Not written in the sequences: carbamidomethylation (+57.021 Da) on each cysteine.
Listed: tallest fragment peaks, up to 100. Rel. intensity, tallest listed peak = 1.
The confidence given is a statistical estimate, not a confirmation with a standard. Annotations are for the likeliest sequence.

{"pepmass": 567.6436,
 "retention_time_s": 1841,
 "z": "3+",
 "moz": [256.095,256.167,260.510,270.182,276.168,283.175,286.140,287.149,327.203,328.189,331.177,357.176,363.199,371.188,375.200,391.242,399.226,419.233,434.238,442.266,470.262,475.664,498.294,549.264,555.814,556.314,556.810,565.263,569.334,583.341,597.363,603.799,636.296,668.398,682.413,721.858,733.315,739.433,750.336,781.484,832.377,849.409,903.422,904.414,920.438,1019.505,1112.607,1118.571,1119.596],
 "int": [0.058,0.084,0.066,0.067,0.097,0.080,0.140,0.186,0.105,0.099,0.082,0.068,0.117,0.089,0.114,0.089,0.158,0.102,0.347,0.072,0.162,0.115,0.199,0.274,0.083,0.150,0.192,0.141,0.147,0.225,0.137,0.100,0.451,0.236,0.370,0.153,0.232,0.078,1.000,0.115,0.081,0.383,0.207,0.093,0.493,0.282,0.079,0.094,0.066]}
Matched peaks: y2 +TR at 276.168; y3 +S at 363.199; y4 +A at 434.238; y5 +D at 549.264; y6 +S at 636.296; y7 +N at 750.336; y8 +V at 849.409; y9 +A at 920.438; y10 +V at 1019.505; y11 +V at 1118.571; b3 +ALA at 256.167; b4 +D at 371.188; b5 +V at 470.262; b6 +L at 583.341; b7 +V at 682.413; b8 +V at 781.484; y7-NH3 at 733.315; y8-NH3 at 832.377; y9-NH3 at 903.422; a5 at 442.266; internal VVA at 270.182; internal ADV at 286.140; internal DVL at 328.189; internal LADV at 399.226
Candidate: ALADVLVVAVNSDASTR
Conf.: high
Theoretical neutral mass: 1699.9105 Da
Bonds covered: 13 of 16
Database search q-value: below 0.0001
Measured neutral mass: 1699.909 Da
Residues the ladder does not order: A1-A3, T16-R17

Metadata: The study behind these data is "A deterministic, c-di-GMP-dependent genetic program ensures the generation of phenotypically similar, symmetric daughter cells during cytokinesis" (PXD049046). Sample origin: Myxococcus xanthus. Experimental condition: material: cells; treatment: biotin 100 µM and cephalexin 35 µg/ml; time: 4 h; medium: 1% CTT liquid medium; extract: streptavidin enrichment of biotinylated proteins, on-bead tryptic digest. The protease used was trypsin. Acquisition: HCD on Orbitrap Exploris 480.